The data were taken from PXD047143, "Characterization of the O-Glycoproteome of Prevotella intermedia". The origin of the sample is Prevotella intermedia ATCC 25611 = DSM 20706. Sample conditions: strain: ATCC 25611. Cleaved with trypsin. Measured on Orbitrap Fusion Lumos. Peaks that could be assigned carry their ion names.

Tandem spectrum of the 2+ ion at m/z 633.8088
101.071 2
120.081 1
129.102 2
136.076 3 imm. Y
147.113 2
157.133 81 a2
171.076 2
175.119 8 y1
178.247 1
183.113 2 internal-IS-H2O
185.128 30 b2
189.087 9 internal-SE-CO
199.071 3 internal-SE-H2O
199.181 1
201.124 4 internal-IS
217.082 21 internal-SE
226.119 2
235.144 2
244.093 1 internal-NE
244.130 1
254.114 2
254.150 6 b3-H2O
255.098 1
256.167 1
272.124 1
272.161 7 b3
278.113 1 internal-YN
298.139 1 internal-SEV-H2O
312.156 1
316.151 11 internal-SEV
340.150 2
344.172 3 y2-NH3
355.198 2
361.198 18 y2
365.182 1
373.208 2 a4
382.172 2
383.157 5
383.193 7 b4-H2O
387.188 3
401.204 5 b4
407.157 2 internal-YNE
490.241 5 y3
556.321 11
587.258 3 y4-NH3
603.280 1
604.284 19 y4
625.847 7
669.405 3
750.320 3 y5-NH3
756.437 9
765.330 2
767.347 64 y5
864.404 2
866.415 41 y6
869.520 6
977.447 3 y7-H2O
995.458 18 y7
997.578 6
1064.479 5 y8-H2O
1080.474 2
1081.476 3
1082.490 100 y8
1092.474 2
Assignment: AISEVYNEWR (prob. 99%)
Modified residues: none; Explained intensity: 84%; Bond coverage: 8 of 9; Measured neutral mass: 1265.603 Da; Residues the ladder does not order: A1-I2